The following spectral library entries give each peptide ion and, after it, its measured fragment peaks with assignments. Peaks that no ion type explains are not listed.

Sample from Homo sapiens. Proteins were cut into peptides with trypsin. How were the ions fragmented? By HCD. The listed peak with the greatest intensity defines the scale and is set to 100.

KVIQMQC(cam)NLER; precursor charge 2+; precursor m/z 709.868
101.072 27 imm(Q)
101.108 12 a1
102.056 7 imm(E)
112.088 14 imm(R-NH3)
129.114 8 imm(R)
175.119 72 y1
200.176 8 a2
210.160 7 b2-H2O
211.145 7 b2-NH3
228.171 15 b2
323.247 13 b3-H2O
341.255 15 b3
691.323 21 y5
819.378 31 y6
950.418 84 y7
984.483 8 b8-H2O
1061.453 20 y8-NH3
1078.479 84 y8
1191.560 100 y9
1290.638 40 y10
Confidence: very strong

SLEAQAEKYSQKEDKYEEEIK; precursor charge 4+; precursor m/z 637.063
129.102 46 y1-H2O
130.086 9 y1-NH3
136.075 6 imm(Y)
147.113 15 y1
173.092 10 int(EA-CO)
173.128 100 a2
183.076 10 int(EA-H2O)
183.113 9 b2-H2O
200.103 13 int(AQ)
201.087 9 int(EA)
201.123 31 b2
260.196 22 y2
311.135 8 int(EAQ-H2O)
329.145 5 int(EAQ)
330.166 5 b3
518.283 4 y4
739.363 12 y18³⁺
782.370 7 y19³⁺
782.710 11 y19³⁺+i
795.862 7 b14-NH3²⁺
810.385 6 y6
844.902 5 y13²⁺
845.404 7 y13²⁺+i
908.949 6 y14²⁺
938.478 4 y7
973.474 8 y15²⁺
1008.992 11 y16²⁺
1053.510 6 y8
1182.551 6 y9
Confidence: very strong